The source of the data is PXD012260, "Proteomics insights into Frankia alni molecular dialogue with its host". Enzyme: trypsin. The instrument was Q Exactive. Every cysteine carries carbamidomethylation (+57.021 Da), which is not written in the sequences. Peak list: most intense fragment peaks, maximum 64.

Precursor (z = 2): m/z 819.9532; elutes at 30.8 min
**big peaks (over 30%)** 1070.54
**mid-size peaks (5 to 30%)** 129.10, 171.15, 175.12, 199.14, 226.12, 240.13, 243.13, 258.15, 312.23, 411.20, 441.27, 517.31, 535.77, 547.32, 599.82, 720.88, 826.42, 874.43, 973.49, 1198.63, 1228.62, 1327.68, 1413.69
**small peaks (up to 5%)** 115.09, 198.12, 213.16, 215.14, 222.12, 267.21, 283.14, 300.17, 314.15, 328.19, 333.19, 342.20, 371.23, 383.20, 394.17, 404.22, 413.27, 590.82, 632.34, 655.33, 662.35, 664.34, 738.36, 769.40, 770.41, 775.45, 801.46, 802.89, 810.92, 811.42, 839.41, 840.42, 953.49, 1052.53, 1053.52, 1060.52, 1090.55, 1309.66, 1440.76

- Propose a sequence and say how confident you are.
  VVIEKPFGHDLASAR
ID confidence: very high, 99%

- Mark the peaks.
  - 171.15: a2+
- 175.12: y1+
- 199.14: b2+
- 213.16: int. VI
- 215.14: int. IE-CO
- 240.13: int. EK-H2O
- 243.13: int. IE
- 258.15: int. EK
- 312.23: b3+
- 333.19: y3+
- 342.20: int. VIE
- 371.23: int. IEK
- 404.22: y4+
- 413.27: a4+
- 441.27: b4+
- 517.31: y5+
- 535.77: y10++
- 599.82: y11++
- 632.34: y6+
- 655.33: y12-H2O++
- 664.34: y12++
- 720.88: y13++
- 769.40: y7+
- 770.41: y14++
- 826.42: y8+
- 973.49: y9+
- 1052.53: y10-H2O+
- 1053.52: y10-NH3+
- 1070.54: y10+
- 1198.63: y11+
- 1309.66: y12-H2O+
- 1327.68: y12+
- 1440.76: y13+

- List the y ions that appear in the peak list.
  y1, y3, y4, y5, y6, y7, y8, y9, y10, y11, y12, y13 and y14.

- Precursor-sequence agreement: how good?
  Calculation gives m/z 819.9517, hence an error of +1.8 ppm.

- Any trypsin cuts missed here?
  The peptide contains none.

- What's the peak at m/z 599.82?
  The m/z 599.82 peak is y11++, meaning the last 11 residues (KPFGHDLASAR), charge 2+.